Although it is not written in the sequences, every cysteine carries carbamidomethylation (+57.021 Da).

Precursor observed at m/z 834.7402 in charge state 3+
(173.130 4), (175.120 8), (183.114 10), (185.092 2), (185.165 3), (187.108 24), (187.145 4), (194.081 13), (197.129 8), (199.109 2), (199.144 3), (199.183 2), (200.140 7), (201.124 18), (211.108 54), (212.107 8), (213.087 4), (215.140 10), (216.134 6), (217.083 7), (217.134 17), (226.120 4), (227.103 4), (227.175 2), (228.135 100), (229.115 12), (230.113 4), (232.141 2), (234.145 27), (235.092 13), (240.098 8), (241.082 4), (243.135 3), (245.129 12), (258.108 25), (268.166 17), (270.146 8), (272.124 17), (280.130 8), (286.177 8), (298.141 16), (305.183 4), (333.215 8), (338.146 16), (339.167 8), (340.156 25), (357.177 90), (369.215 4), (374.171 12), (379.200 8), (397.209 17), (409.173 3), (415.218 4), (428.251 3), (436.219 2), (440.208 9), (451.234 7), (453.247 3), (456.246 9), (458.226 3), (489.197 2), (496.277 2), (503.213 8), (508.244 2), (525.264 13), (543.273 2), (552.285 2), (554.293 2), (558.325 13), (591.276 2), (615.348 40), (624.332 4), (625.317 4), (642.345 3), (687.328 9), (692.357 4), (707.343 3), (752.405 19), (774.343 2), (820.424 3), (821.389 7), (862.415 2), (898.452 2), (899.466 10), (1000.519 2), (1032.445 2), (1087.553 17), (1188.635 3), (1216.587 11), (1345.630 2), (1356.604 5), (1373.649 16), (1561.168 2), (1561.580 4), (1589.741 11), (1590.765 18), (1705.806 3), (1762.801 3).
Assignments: 234.145 [y2+ +SK]; 333.215 [y3+ +V]; 558.325 [y5+ +PQ]; 615.348 [y6+ +G]; 752.405 [y7+ +H]; 899.466 [y8+ +F]; 1000.519 [y9+ +T]; 1087.553 [y10+ +S]; 1216.587 [y11+ +E]; 1345.630 [y12+ +E]; 1589.741 [y14+ +PF]; 228.135 [b2+ +VQ]; 357.177 [b3+ +E]; 456.246 [b4+ +V]; 543.273 [b5+ +S]; 642.345 [b6+ +V]; 216.134 [y2-H2O+]; 211.108 [b2-NH3+]; 339.167 [b3-H2O+]; 340.156 [b3-NH3+]; 525.264 [b5-H2O+]; 624.332 [b6-H2O+]; 625.317 [b6-NH3+]; 200.140 [a2+]; 428.251 [a4+]; 185.092 [internal DP-CO]; 187.108 [internal VS]; 199.144 [internal VV]; 213.087 [internal DP]; 217.083 [internal ES]; 217.134 [internal PF-CO]; 226.120 [internal PQ]; 230.113 [internal QE-CO]; 240.098 [internal QE-H2O]; 245.129 [internal PF]; 258.108 [internal QE]; 268.166 [internal VSV-H2O]; 272.124 [internal VGD]; 286.177 [internal VSV]; 374.171 [internal PFE]; 415.218 [internal EVSV]; 489.197 [internal DPFE]; 503.213 [internal PFEE]
Hits:
1) VQEVSVVGDPFEESTFHGPQVSK: 99%
Elemental formula: C111H168N28O38 | Share of listed intensity explained: 67% | Cleavages seen: 16 of 22 | Protein: aldehyde dehydrogenase (NAD(+)) (SMACR_06449, A0A8S8ZH80) | Location: 371-393 | Taxon: Sordaria macrospora | Residues whose order the peaks leave open: V1-Q2, V7-D9, P10-F11, P19-Q20, S22-K23

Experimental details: Taxonomy: Sordaria macrospora. Recorded for this sample: material: mycelium, biotin affinity-enriched proteins; medium: Biomalt maize medium. Cleaved with trypsin. The data come from Q Exactive HF. Fragments with a clear isotope pattern were recalculated as singly charged ions.